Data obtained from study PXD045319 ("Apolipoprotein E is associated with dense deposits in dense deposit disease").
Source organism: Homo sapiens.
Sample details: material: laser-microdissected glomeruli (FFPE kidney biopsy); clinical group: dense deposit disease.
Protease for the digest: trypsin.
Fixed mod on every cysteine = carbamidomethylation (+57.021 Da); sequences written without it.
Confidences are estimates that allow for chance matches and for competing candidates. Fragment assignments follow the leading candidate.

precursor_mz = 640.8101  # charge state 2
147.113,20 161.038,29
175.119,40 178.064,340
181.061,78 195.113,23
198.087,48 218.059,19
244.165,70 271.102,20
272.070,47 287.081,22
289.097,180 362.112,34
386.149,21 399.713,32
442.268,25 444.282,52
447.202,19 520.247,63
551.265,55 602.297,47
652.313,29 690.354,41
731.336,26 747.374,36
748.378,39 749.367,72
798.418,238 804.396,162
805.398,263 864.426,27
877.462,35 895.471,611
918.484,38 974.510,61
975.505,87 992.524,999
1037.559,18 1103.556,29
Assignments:
ion	m/z
y1	147.113
int. PP	195.113
y2	244.165
b2-NH3	272.070
b2	289.097
b3	386.149
y7^2	399.713
y4	442.268
int. PPPVC	551.265
y5	602.297
int. PPVCPT	652.313
y7	798.418
y8-H2O	877.462
y8	895.471
y9-H2O	974.510
y9-NH3	975.505
y9	992.524
y10-NH3	1103.556
Call: CQPPPVCPTPK [99%]
Chemical formula: C55H89N15O16S2
Precursor error: +0.3 ppm
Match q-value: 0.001
Measured neutral mass: 1279.606 Da